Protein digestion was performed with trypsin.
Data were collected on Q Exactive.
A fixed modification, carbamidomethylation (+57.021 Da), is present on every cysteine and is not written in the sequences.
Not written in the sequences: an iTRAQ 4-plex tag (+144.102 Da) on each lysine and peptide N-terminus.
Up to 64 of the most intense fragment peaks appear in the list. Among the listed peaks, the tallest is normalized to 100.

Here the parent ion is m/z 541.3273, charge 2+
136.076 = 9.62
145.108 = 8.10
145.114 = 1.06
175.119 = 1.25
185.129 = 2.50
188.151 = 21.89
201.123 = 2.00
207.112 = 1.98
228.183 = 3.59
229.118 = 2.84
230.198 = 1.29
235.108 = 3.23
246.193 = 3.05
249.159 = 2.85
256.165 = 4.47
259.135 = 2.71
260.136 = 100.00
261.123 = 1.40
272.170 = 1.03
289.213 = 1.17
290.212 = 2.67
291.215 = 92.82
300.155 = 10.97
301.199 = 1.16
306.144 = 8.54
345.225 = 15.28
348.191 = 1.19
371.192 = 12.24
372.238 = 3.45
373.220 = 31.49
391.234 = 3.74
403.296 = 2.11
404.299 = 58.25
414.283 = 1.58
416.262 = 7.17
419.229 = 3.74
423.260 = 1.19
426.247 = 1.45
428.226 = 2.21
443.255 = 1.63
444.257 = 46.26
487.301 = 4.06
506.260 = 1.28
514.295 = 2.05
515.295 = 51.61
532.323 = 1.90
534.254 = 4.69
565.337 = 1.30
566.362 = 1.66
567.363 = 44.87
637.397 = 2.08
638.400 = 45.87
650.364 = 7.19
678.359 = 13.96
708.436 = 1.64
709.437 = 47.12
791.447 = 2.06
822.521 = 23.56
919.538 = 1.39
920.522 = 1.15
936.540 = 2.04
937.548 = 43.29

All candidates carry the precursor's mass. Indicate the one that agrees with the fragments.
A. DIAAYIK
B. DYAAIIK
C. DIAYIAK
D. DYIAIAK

Candidate A: DIAAYIK.

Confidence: 99%
Peak assignments: y1 at 291.215, y2 at 404.299, y3 at 567.363, y4 at 638.400, y5 at 709.437, y6 at 822.521, b1 at 260.136, b2 at 373.220, b3 at 444.257, b4 at 515.295, b5 at 678.359, b6 at 791.447, b3-H2O at 426.247, a2 at 345.225, a3 at 416.262, a4 at 487.301, a5 at 650.364, precursor-H2O²⁺ at 532.323, internal-IA at 185.129, internal-AY-CO at 207.112, internal-AY at 235.108, internal-IAA at 256.165, internal-AAY at 306.144, internal-AYI at 348.191, internal-IAAY at 419.229, imm Y at 136.076, intact tag at 145.108